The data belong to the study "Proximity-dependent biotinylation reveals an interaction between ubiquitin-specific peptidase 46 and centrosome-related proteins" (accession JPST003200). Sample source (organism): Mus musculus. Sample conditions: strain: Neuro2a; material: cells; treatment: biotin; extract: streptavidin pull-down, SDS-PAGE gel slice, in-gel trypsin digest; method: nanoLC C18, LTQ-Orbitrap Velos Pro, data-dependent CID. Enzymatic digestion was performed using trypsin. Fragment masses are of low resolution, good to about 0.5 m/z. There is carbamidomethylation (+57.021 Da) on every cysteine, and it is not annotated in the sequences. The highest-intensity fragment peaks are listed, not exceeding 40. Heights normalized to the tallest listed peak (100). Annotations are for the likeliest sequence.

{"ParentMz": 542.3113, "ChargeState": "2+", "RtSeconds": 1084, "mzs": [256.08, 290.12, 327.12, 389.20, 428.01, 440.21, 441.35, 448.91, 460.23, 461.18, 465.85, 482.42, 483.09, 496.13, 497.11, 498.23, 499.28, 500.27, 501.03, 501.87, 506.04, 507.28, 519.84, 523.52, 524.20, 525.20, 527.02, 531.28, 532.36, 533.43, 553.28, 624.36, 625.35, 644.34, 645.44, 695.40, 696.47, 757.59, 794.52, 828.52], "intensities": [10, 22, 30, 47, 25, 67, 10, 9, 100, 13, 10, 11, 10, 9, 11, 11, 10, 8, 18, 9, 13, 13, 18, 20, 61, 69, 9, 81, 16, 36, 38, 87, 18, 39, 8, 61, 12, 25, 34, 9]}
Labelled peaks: y2 = 290.12 | y3 = 389.20 | y4 = 460.23 | y5 = 531.28 | y6 = 644.34 | y8 = 828.52 | b3 = 256.08 | b4 = 327.12 | b5 = 440.21 | b6 = 553.28 | b7 = 624.36 | b8 = 695.40 | b9 = 794.52 | precursor-H2O++ = 533.43 | b5 iso1 = 441.35 | y4 iso1 = 461.18 | y5 iso1 = 532.36 | b7 iso1 = 625.35 | y6 iso1 = 645.44 | b8 iso1 = 696.47
Top hit: [Acetyl]-AAAALLAAVDR
Match probability: 0.99
PTMs: acetylation on the N-terminus
Chemical formula: C47H82N14O15
Calculated mass: 1082.6084 Da
Mass error: -0.3 ppm
Backbone bonds with an ion: 7 of 10
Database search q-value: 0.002
Source protein: Methylcrotonoyl-CoA carboxylase subunit alpha, mitochondrial (Mccc1, Q99MR8)
Precursor neutral mass: 1082.608 Da
Order not fixed by the main ion series: A1-A3, D10-R11